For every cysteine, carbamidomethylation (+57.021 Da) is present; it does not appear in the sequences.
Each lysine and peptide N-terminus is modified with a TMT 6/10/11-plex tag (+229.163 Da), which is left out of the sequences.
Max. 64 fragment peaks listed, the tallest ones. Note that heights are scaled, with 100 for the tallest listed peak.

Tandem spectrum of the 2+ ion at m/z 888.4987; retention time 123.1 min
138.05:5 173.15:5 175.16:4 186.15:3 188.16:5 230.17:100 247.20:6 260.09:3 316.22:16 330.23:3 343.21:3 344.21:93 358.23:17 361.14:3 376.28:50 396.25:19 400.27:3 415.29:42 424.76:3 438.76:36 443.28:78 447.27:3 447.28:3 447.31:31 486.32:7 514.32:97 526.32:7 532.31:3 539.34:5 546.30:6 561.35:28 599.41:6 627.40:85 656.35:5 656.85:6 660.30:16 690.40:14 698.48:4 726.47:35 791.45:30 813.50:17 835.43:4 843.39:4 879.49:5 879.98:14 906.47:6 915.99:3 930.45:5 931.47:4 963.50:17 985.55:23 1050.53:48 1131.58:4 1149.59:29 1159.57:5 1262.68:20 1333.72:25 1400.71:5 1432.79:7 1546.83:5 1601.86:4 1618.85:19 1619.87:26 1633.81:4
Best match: NVALVSGDTENAK
Reliability: confident
PTMs: only the fixed ones | Matched intensity: 79% | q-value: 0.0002 | Protein's organism: Homo sapiens
Ions assigned:
230.17  intact tag
260.09  int(SGD)
316.22  a1
344.21  b1
361.14  int(SGDT)
376.28  y1
415.29  a2
443.28  b2
447.31  y2
486.32  a3
514.32  b3
561.35  y3
599.41  a4
627.40  b4
690.40  y4
698.48  a5
726.47  b5
791.45  y5
813.50  b6
879.49  precursor-H2O 2+
879.98  precursor-NH3 2+
906.47  y6
963.50  y7
985.55  b8
1050.53  y8
1131.58  y9-H2O
1149.59  y9
1262.68  y10
1333.72  y11
1432.79  y12

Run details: Source species: Homo sapiens. The sample: material: lung tissue; clinical group: never-smoker lung adenocarcinoma without EGFR or ALK alteration; extract: tryptic peptides, high-pH reversed-phase fraction, global proteome; fraction: 16. Proteolysis was carried out with trypsin. For these measurements the instrument was Q Exactive and fragmentation was done by HCD.